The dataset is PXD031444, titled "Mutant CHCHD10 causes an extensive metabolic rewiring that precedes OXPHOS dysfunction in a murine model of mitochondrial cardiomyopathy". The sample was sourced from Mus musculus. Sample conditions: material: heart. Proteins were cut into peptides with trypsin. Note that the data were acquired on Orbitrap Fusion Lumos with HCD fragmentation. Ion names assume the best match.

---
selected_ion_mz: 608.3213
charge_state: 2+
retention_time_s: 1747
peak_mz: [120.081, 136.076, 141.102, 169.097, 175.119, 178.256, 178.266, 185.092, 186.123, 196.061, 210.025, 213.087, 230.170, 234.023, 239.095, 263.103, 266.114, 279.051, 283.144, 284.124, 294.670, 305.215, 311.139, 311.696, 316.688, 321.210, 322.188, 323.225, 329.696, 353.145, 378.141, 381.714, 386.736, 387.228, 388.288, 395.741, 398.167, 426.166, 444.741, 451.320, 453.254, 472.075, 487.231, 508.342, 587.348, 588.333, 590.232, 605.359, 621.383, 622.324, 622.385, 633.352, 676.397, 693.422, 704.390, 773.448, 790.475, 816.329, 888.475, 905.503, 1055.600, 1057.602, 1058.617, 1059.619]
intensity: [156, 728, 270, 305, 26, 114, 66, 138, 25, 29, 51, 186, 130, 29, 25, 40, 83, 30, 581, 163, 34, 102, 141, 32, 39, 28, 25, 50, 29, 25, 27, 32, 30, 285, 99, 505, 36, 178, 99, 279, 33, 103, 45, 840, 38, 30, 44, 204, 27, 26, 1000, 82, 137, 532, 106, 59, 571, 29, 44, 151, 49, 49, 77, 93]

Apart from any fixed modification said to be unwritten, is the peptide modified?
Yes, namely a TMTpro tag on K8.

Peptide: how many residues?
It contains 8 residues.

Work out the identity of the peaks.
451.320  y1 +K(+304.21)
508.342  y2 +G
622.385  y3 +N
693.422  y4 +A
790.475  y5 +P
395.741  y5^2
905.503  y6 +D
453.254  y6^2
311.139  b2 +YF
426.166  b3 +D
605.359  y3-NH3
676.397  y4-NH3
773.448  y5-NH3
387.228  y5-NH3^2
888.475  y6-NH3
444.741  y6-NH3^2
283.144  a2
398.167  a3
141.102  internal-PA-CO
169.097  internal-PA
185.092  internal-DP-CO
213.087  internal-DP
263.103  internal-FD
284.124  internal-DPA
120.081  Imm-F
136.076  Imm-Y
305.215  tag ion

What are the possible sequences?
YFDPANGK(+304.21)
How sure: confident, 99%